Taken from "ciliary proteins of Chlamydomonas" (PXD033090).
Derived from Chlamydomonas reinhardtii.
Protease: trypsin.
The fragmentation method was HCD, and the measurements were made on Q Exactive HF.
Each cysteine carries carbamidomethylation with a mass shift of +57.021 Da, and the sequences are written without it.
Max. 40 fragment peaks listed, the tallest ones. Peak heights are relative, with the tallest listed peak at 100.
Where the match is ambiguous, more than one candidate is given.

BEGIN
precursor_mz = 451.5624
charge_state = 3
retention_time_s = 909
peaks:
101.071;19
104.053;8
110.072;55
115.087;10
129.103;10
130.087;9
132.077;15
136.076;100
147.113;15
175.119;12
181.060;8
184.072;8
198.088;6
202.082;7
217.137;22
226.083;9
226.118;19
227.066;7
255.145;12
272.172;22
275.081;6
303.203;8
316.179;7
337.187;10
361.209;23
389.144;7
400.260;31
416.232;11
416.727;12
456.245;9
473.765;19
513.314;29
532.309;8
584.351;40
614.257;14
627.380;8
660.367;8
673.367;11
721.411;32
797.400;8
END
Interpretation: QDYPQHALQPR (99%)
Elemental formula: C59H89N19O18
Explained intensity: 65%
Cleavages seen: 6 of 10
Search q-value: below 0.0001
From protein: Uncharacterized protein (CHLRE_14g613550v5, A0A2K3CXE3)
Protein positions: 140-150
Protein's organism: Chlamydomonas reinhardtii
Measured neutral mass: 1351.665 Da
Order not shown by the fragments: Q1-Y3, P4-Q5, L8-Q9
Marked peaks:
136.076,Y immonium
110.072,H immonium
584.351,y5
721.411,y6
513.314,y4
361.209,y6++
272.172,y2
473.765,y8++
226.118,internal-PQ
101.071,a1
614.257,b5-H2O
255.145,y2-NH3
416.727,y7-NH3++
175.119,y1
226.083,b2-H2O
227.066,b2-NH3
389.144,b3-H2O
316.179,y8+++